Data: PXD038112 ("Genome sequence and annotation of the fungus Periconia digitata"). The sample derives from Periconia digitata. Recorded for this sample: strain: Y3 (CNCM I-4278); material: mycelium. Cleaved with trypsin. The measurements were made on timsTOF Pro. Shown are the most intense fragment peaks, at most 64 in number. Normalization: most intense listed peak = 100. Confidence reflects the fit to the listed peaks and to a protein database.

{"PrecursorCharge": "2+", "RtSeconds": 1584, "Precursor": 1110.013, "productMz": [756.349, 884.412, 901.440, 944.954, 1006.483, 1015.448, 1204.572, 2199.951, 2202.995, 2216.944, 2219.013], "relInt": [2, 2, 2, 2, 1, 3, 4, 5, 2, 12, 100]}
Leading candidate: DTNSPLQQMPTGGSSLSEQNK
Confidence in the match: 90%
Mods: none
Chemical formula: C89H147N27O37S
Monoisotopic mass: 2218.0172 Da
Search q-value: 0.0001
Protein: Uncharacterized protein (PDIGIT_LOCUS6694, A0A9W4UCF4)
Organism: Periconia digitata
Precursor neutral mass: 2218.011 Da
Order taken from the database: D1-N3, P5-Q7, P10-T11, G12-K21
Peak labels: 2219.01 precursor | 1204.57 y12 | 1015.45 b9 | 884.41 b8 | 901.44 y17^2 | 944.95 y18^2 | 756.35 b7 | 1006.48 y10